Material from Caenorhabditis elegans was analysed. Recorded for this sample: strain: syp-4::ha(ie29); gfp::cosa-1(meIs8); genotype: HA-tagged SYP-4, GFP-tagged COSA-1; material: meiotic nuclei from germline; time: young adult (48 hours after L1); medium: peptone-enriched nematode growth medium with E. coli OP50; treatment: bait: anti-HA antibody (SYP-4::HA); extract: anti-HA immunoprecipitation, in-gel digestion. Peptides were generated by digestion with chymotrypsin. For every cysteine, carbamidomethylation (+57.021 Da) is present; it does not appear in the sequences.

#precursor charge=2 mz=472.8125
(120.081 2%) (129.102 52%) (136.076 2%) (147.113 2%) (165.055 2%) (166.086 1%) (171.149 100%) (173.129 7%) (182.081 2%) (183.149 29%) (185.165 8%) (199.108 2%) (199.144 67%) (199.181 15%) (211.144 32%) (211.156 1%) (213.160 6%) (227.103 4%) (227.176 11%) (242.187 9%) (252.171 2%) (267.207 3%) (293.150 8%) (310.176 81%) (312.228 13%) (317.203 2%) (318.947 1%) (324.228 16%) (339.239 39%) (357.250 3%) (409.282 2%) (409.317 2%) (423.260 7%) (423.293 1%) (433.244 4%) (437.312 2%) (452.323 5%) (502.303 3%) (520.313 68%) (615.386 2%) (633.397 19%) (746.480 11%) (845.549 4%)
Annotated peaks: 182.08: y1 | 310.18: y2 | 423.26: y3 | 520.31: y4 | 633.40: y5 | 317.20: y5++ | 746.48: y6 | 845.55: y7 | 199.14: b2 | 312.23: b3 | 293.15: y2-NH3 | 502.30: y4-H2O | 171.15: a2 | 183.15: internal LP-CO | 185.17: internal VI-CO | 199.18: internal IL-CO | 211.14: internal LP | 213.16: internal VI | 227.18: internal IL | 242.19: internal IK | 324.23: internal ILP | 339.24: internal PIK | 423.29: internal VILP | 437.31: internal ILPI | 452.32: internal LPIK | 136.08: imm(Y)
Shortlist:
1. VVILPIKY | near certain
PTMs: none; Calculated monoisotopic mass: 943.6106 Da; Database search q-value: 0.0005; Source protein: WD_REPEATS_REGION domain-containing protein (CELE_T02H6.1, A9D0C6); Species: Caenorhabditis elegans; Order not shown by the fragments: none